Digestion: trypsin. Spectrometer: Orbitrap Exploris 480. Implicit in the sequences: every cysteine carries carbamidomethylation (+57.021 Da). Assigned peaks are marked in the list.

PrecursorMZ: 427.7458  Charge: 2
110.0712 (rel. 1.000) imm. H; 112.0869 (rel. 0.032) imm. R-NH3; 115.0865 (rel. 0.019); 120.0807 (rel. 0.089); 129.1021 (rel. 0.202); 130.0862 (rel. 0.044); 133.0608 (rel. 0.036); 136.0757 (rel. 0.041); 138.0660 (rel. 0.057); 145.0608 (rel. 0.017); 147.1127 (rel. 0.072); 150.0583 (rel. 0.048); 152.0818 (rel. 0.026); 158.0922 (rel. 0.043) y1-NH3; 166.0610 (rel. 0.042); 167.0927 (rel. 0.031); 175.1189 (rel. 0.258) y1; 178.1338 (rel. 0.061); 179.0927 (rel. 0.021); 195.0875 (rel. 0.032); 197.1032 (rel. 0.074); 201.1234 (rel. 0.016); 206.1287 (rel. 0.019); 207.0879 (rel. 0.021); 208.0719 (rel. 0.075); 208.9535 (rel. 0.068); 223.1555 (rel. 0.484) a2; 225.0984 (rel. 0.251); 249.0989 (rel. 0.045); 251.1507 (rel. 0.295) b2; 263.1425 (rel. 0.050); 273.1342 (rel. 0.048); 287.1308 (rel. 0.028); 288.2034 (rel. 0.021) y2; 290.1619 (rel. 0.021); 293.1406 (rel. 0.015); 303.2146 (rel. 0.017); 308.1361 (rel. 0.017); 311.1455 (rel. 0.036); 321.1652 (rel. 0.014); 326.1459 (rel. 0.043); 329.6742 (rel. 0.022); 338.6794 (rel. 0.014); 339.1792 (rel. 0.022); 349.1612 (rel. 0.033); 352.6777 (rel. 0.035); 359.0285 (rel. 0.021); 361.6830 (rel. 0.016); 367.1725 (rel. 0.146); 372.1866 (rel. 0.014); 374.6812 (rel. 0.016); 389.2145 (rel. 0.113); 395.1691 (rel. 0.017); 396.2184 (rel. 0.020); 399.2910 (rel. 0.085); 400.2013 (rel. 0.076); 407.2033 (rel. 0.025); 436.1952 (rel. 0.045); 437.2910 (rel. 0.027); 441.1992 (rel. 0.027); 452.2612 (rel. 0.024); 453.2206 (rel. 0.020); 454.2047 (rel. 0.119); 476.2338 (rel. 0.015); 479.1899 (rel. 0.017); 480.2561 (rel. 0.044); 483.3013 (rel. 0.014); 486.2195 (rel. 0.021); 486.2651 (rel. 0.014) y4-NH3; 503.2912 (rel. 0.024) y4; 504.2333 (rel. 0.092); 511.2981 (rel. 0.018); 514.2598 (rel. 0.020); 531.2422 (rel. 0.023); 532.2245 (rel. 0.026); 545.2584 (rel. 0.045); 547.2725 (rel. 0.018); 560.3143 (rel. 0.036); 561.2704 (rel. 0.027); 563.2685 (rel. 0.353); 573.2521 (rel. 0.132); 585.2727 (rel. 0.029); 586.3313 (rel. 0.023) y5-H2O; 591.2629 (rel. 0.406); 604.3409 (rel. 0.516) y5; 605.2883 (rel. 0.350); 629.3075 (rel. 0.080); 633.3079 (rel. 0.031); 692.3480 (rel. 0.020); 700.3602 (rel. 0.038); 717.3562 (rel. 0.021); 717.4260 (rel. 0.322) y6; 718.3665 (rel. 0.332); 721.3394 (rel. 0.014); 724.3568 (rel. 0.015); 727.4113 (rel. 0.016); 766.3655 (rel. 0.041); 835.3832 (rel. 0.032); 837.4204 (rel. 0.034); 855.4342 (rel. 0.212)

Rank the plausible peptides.
HITNTIR (high)

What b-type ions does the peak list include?
b2.

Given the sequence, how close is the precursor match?
The calculated m/z equals 427.7458; accordingly, the error equals +0.1 ppm.